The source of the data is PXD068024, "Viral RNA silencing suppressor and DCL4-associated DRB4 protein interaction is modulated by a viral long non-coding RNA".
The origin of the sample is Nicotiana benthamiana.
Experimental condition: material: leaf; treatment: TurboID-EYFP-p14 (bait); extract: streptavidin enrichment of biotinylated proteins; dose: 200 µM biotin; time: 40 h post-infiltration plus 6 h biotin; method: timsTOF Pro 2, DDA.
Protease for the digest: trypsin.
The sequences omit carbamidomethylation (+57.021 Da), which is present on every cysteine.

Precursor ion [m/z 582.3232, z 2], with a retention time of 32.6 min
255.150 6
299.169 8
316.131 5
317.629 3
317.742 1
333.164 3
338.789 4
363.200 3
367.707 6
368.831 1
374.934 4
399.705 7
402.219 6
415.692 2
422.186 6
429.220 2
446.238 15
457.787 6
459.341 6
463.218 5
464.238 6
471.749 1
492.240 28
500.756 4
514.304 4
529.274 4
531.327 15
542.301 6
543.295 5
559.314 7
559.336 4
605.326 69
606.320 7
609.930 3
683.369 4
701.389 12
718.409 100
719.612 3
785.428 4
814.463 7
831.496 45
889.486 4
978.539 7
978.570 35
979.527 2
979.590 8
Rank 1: GQFLLLESTR
Estimated confidence: 0.99
Modifications: none
Chemical formula: C52H86N14O16
Calculated mass: 1162.6346 Da
Precursor error: -2.4 ppm
Matched intensity: 71%
Backbone bonds with an ion: 6 of 9
Precursor neutral mass: 1162.632 Da
Order taken from the database: G1-Q2, S8-R10
Fragment assignments:
255.150 6 unknown
299.169 8 unknown
316.131 5 b3-17
317.629 3 unknown
317.742 1 unknown
333.164 3 unknown
338.789 4 unknown
363.200 3 y3
367.707 6 unknown
368.831 1 unknown
374.934 4 unknown
399.705 7 unknown
402.219 6 unknown
415.692 2 unknown
422.186 6 unknown
429.220 2 b4-17
446.238 15 b4
457.787 6 unknown
459.341 6 unknown
463.218 5 unknown
464.238 6 unknown
471.749 1 unknown
492.240 28 y4
500.756 4 unknown
514.304 4 unknown
529.274 4 unknown
531.327 15 a5
542.301 6 b5-17
543.295 5 unknown
559.314 7 b5
559.336 4 unknown
605.326 69 y5
606.320 7 unknown
609.930 3 unknown
683.369 4 unknown
701.389 12 y6-17
718.409 100 y6
719.612 3 unknown
785.428 4 unknown
814.463 7 y7-17
831.496 45 y7
889.486 4 unknown
978.539 7 unknown
978.570 35 y8
979.527 2 unknown
979.590 8 unknown